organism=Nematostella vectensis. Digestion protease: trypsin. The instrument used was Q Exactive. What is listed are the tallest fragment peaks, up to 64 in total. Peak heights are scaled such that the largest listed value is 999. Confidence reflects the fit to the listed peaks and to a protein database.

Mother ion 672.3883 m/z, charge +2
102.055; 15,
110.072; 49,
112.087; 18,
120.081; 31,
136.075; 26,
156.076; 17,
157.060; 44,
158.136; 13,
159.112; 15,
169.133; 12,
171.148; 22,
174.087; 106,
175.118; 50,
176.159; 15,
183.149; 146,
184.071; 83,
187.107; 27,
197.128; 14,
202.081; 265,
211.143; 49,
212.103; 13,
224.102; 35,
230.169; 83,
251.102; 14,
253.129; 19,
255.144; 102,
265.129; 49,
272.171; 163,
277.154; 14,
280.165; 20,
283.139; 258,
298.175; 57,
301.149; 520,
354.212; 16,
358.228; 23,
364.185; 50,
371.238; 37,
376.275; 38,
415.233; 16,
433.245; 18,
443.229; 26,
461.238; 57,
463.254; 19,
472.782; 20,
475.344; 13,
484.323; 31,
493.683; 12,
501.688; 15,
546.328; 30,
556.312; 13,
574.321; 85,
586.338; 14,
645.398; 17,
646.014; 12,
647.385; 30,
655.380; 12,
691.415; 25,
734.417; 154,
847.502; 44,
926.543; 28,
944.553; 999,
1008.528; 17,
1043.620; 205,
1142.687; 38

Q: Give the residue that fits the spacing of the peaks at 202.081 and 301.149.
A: The gap equals 99.068 and corresponds to valine (V), which has a residue mass of 99.068.

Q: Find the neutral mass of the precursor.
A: That works out to 1342.762 Da: (m/z − 1.00728) × 2.

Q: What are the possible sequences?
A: NSVVPISYLVPR
Match confidence: near certain

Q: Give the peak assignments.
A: 944.553 is y8, 301.149 is b3, 202.081 is b2, 283.139 is b3-H2O, 1043.620 is y9, 272.171 is y2, 734.417 is y6, 183.149 is int. PI-CO, 174.087 is a2, 255.144 is y2-NH3, 574.321 is int. PISYL, 184.071 is b2-H2O, 461.238 is int. PISY, 298.175 is int. PIS, 364.185 is int. ISY, 175.118 is y1, 211.143 is int. PI, 847.502 is y7, 1142.687 is y10, 371.238 is y3, 484.323 is y4, 647.385 is y5, 926.543 is y8-H2O, 187.107 is int. SV, 136.075 is immonium Y, 280.165 is int. PIS-H2O, 472.782 is y8++, 463.254 is int. SYLV, 112.087 is immonium R-NH3, 354.212 is y3-NH3, 159.112 is int. SV-CO, 251.102 is int. SY, 277.154 is int. YL, 197.128 is int. VP, 169.133 is int. VP-CO

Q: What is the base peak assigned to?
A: The signal at m/z 944.553 corresponds to y8, namely the last 8 residues (PISYLVPR), charge 1+.

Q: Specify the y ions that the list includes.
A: y1, y2, y3, y4, y5, y6, y7, y8, y9 and y10.

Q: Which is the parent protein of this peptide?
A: Coronin (NEMVEDRAFT_v1g157985, A7RFP3), residues 338 to 349.

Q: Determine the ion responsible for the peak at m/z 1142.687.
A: m/z 1142.687 is assigned as y10, that is, the last 10 residues (VVPISYLVPR), charge 1+.